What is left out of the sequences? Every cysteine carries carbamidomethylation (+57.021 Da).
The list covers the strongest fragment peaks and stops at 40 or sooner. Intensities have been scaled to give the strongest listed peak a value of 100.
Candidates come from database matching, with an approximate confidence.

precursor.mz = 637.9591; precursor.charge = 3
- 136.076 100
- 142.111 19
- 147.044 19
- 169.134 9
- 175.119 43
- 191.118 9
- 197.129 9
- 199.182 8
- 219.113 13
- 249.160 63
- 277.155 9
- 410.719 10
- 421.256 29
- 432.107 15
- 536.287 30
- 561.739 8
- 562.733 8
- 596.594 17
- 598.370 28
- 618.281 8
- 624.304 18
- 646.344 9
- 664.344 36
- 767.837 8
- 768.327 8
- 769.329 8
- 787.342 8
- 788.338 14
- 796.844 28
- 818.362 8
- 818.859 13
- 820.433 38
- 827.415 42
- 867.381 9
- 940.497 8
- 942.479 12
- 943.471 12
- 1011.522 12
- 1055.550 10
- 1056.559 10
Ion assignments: 136.076 is immonium Y, 249.160 is a2, 175.119 is y1, 827.415 is y6, 664.344 is y5, 536.287 is y4, 421.256 is y3, 818.859 is y14++ 13C, 1011.522 is y8, 646.344 is y11-H2O++, 277.155 is b2, 818.362 is y14++, 940.497 is y7, 767.837 is y13++
Match: YITGDQLGALYQDFVR with an iron(III) ion in place of three protons (+52.911 Da); the site is not settled
Conf.: 90%
Protein match: Gamma-enolase (Eno2, P17183)
Protein positions: 270-285
Taxon: Mus musculus

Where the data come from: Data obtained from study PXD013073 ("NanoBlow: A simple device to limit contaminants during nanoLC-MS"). The origin of the sample is Mus musculus. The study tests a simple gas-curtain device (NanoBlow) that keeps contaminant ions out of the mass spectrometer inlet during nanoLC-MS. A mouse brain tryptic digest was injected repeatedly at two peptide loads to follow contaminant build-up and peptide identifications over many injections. Sample conditions: material: brain tryptic digest; dose: 100 ng peptide injected. Enzymatic digestion was performed using trypsin. Fragmentation by HCD; spectra measured on Q Exactive.